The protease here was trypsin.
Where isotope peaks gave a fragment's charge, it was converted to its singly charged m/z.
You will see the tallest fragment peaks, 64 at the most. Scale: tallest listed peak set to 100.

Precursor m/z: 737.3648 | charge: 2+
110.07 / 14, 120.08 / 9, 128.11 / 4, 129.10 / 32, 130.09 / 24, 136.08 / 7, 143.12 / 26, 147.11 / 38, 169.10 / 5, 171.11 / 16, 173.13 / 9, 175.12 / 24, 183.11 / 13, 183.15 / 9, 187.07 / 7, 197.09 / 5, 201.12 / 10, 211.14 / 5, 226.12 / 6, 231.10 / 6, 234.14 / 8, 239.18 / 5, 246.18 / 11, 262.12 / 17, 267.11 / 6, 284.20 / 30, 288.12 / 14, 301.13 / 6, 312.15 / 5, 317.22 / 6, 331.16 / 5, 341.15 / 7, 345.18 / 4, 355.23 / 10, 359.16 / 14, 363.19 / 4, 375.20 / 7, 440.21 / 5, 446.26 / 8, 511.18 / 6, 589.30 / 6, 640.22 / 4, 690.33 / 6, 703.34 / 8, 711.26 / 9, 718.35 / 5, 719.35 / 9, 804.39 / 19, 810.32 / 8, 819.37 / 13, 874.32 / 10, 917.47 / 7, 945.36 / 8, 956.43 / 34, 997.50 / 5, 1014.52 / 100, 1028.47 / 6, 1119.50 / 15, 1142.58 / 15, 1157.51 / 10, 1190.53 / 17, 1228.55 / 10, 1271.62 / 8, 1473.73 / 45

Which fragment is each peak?
- imm H, 110.07
- y1-H2O, 129.10
- y1-NH3, 130.09
- imm Y, 136.08
- a2, 143.12
- y1, 147.11
- b2, 171.11
- y2, 246.18
- b3, 284.20
- y3, 317.22
- b4, 355.23
- y4, 446.26
- int HEED, 511.18
- y6, 690.33
- y7, 819.37
- y8, 956.43
- b9, 1028.47
- y9, 1119.50
- b10, 1157.51
- y10, 1190.53
- b11, 1228.55

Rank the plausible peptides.
  GIIAYHEEDEAVK | almost certain

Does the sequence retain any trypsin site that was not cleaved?
No site was missed.